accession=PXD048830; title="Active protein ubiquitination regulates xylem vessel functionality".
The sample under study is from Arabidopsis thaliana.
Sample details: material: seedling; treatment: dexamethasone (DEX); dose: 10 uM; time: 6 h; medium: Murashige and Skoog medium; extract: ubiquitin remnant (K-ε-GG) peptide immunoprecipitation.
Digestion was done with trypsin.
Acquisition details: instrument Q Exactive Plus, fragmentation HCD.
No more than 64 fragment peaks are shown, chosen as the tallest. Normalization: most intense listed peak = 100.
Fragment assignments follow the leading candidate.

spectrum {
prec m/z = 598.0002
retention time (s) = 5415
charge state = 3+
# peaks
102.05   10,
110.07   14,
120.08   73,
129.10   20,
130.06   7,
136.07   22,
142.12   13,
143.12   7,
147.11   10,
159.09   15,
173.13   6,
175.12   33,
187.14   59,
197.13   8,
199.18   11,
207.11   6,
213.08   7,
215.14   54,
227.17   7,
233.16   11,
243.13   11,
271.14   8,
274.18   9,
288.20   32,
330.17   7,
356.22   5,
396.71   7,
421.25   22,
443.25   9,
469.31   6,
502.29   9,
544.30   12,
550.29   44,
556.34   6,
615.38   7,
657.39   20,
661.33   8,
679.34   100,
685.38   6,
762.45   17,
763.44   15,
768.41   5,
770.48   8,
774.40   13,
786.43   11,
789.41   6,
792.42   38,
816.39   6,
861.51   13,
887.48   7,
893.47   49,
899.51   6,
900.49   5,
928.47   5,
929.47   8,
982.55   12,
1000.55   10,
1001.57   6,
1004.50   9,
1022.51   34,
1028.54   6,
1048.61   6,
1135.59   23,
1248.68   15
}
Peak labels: 175.12: y1 +R | 274.18: y2 +V | 421.25: y3 +F | 550.29: y4 +E | 679.34: y5 +E | 792.42: y6 +L | 396.71: y6++ | 893.47: y7 +T | 1022.51: y8 +E | 1135.59: y9 +L | 1248.68: y10 +L | 215.14: b2 +IT | 544.30: b4 +SK[GG] | 657.39: b5 +L | 899.51: b7 +LE | 661.33: y5-H2O | 774.40: y6-H2O | 1004.50: y8-H2O | 197.13: b2-H2O | 982.55: b8-H2O | 187.14: a2 | 199.18: LL-CO internal | 227.17: LL internal | 243.13: LE internal | 330.17: SK[GG] internal | 356.22: K[GG]L internal | 443.25: SK[GG]L internal | 469.31: K[GG]LL internal | 556.34: SK[GG]LL internal | 102.05: immonium E | 120.08: immonium F
Ranking:
- ITSK[GG]LLETLEEFVR	0.99
Modified residues: a diglycine remnant of ubiquitin on K4; Chemical formula: C80H134N20O26; Monoisotopic mass: 1790.9778 Da; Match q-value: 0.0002; Order not shown by the fragments: I1-T2, S3-K4